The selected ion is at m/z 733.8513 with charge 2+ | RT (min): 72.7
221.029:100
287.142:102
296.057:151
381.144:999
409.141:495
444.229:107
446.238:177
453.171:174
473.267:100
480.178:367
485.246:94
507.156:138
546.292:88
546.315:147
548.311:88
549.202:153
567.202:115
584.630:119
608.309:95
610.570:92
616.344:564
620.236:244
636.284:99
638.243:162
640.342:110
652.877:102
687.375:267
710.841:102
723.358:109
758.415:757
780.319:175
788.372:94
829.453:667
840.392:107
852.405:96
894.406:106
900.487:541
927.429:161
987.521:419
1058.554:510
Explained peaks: a4 at 381.144 | y8 at 758.415 | y9 at 829.453 | y6 at 616.344 | y10 at 900.487 | y12 at 1058.554 | b4 at 409.141 | y11 at 987.521 | b5 at 480.178 | y7 at 687.375 | b7-H2O at 620.236 | y4 at 446.238 | b9 at 780.319 | b7 at 638.243 | b6-H2O at 549.202 | b3 at 296.057 | b6 at 567.202
Proposed sequence: C[Trioxidation]SGIASAAAAAVEAAR
Confidence: probable
Formula: C57H99N19O24S
Monoisotopic mass: 1465.6831 Da
Precursor mass error: +3.4 ppm
Bond coverage: 9 of 15
Source protein: Nicotinate-nucleotide pyrophosphorylase [carboxylating] (QPRT, Q15274)
Protein positions: 111-126
Protein's organism: Homo sapiens
Measured neutral mass: 1465.688 Da
Stretches of unproven order: C1-G3, A11-V12, E13-R16

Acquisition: organism=Homo sapiens. Cleaved with trypsin. What were the spectra measured on? timsTOF Pro.